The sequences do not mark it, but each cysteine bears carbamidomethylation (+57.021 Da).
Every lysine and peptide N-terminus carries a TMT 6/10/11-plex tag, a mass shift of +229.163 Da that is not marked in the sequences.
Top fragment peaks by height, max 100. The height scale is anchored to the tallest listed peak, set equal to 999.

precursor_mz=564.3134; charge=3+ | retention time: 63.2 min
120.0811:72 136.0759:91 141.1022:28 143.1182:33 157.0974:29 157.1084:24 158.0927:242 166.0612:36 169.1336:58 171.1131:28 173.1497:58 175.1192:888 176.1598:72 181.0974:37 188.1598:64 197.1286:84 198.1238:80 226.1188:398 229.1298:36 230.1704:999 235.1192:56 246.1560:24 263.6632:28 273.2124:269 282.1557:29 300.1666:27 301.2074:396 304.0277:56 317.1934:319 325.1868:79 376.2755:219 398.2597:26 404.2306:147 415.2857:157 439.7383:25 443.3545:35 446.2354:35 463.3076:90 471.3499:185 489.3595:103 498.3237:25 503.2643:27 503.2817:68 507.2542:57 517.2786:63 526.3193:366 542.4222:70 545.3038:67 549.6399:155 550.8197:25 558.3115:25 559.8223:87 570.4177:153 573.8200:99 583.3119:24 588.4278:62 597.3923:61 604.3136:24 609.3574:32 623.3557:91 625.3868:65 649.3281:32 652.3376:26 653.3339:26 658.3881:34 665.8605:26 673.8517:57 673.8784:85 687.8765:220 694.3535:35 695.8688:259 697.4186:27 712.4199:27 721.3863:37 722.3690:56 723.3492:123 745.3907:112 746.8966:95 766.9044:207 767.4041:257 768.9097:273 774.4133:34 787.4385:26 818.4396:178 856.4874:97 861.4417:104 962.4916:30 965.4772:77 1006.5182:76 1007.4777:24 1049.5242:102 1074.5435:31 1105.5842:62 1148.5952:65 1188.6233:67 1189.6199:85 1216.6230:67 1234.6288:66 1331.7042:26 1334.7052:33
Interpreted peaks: no assignments
Proposed peptide: no confident match
Observed mass: 1689.918 Da

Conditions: This sample is of Mus musculus origin. Protease used: trypsin. These spectra were measured on Q Exactive HF.